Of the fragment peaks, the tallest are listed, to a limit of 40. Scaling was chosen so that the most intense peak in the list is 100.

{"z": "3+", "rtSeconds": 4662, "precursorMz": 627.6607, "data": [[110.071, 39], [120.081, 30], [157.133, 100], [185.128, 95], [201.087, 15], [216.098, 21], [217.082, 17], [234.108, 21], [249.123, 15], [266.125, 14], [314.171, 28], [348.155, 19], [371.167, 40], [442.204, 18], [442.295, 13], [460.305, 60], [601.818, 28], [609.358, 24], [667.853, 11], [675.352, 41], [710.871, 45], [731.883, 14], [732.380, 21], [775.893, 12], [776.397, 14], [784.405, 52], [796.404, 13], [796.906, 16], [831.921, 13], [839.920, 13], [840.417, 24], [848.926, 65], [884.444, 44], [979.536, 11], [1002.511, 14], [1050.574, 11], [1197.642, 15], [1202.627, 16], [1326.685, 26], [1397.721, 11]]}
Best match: LAEFAFSLYRQLAHQS
Confidence: 99%
Modified residues: none
Chemical formula: C87H129N23O24
Theoretical neutral mass: 1879.9581 Da
Error: +1.2 ppm
Matched intensity: 78%
Measured neutral mass: 1879.960 Da
Stretches of unproven order: S7-L8, Y9-Q11, Q15-S16
Fragment ions: 110.071 [immonium H] | 120.081 [immonium F] | 157.133 [a2] | 185.128 [b2] | 201.087 [internal AE] | 216.098 [y2-H2O] | 217.082 [y2-NH3] | 234.108 [y2] | 266.125 [internal HQ] | 314.171 [b3] | 348.155 [internal AEF] | 371.167 [y3] | 442.204 [y4] | 601.818 [y10(2+)] | 675.352 [y11(2+)] | 710.871 [y12(2+)] | 775.893 [y13-NH3(2+)] | 776.397 [y13-NH3(2+) 13C] | 784.405 [y13(2+)] | 839.920 [y14-H2O(2+)] | 840.417 [y14-NH3(2+)] | 848.926 [y14(2+)] | 884.444 [y15(2+)] | 1002.511 [y8] | 1202.627 [y10] | 1326.685 [b11]

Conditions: Sample species: Homo sapiens. Sample details: material: brain tumor tissue; clinical group: medulloblastoma; extract: HLA class II immunoprecipitation (Tü39 and L243). Proteolytic digestion was not part of the sample preparation. Acquisition details: instrument Orbitrap Fusion Lumos, fragmentation HCD.